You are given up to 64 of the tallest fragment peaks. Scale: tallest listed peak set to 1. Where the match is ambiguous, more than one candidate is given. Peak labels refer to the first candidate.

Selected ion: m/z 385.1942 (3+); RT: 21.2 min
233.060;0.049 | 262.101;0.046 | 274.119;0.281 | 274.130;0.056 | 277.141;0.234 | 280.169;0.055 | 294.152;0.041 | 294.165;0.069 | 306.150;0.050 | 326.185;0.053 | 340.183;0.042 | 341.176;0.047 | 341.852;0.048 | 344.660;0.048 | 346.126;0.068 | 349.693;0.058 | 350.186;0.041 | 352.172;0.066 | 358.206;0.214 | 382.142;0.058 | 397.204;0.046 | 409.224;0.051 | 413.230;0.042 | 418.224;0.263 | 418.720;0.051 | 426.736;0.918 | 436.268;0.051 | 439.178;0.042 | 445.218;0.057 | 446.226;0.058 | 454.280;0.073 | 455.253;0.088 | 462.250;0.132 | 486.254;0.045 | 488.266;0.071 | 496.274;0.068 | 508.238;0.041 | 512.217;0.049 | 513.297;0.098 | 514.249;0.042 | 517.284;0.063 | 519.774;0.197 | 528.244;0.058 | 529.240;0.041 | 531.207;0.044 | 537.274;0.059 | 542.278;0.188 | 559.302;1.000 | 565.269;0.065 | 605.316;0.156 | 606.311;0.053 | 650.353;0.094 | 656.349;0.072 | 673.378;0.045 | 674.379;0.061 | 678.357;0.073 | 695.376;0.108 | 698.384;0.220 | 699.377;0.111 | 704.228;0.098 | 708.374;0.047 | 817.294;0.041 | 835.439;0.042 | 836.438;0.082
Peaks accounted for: 462.250 y3 +C[Propionamide]LR, 559.302 y4 +P, 358.206 y5^2 +R, 426.736 y6^2 +H, 519.774 y7^2 +W, 439.178 b3 +DWH, 445.218 y3-NH3, 542.278 y4-NH3, 698.384 y5-NH3, 349.693 y5-NH3^2, 835.439 y6-NH3, 418.224 y6-NH3^2, 274.119 a2, 565.269 int(HRPC[Propionamide])
Candidates:
* DWHRPC[Propionamide]LR (confidence 0.99)
PTMs: propionamide on C6; Chemical formula: C50H76N18O12S; Mass error: -0.3 ppm; Share of listed intensity explained: 53%; Cleavages seen: 5 of 7; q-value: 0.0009; Organism: Homo sapiens; Precursor neutral mass: 1152.561 Da; Order not shown by the fragments: C6-R8

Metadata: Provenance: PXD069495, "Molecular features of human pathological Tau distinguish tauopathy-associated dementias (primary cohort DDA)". Sampled organism(s): Homo sapiens. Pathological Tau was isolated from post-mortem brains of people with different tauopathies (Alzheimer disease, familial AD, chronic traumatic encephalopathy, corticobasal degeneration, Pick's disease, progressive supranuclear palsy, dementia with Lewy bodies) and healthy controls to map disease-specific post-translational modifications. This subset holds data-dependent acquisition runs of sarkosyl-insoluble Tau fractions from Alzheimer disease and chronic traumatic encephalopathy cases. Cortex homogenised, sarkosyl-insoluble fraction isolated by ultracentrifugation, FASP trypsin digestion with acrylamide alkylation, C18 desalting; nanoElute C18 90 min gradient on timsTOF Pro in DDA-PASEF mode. Recorded for this sample: material: cerebral cortex; clinical group: chronic traumatic encephalopathy; extract: sarkosyl-insoluble fraction. Enzymatic digestion was performed using trypsin. Spectrometer: timsTOF Pro.